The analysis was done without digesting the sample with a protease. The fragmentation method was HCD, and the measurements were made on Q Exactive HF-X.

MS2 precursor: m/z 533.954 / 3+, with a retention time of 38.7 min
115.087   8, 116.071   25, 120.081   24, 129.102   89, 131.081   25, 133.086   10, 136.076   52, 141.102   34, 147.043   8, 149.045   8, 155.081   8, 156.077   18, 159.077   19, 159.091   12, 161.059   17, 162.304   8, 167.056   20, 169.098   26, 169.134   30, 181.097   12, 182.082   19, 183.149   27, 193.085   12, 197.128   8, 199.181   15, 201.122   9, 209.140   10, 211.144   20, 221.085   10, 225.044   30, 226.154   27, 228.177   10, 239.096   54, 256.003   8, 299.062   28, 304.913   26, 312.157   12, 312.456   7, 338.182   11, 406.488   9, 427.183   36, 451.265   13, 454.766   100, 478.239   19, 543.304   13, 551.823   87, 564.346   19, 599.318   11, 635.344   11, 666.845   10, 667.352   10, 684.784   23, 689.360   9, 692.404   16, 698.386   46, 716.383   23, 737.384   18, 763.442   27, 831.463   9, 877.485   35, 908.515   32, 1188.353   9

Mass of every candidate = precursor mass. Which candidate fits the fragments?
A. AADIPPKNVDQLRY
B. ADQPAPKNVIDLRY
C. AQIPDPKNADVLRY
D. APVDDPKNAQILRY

APVDDPKNAQILRY (D).

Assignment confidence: 99%
Fragment annotation:
551.823 y9^2
136.076 imm Y
427.183 int(PVDD)
877.485 y7
141.102 a2
763.442 y6
169.098 b2
716.383 y12^2
182.082 y1
564.346 y4
692.404 y5
451.265 y3
543.304 y9-NH3^2
312.157 int(PVD)
338.182 y2
667.352 y11^2 13C
666.845 y11^2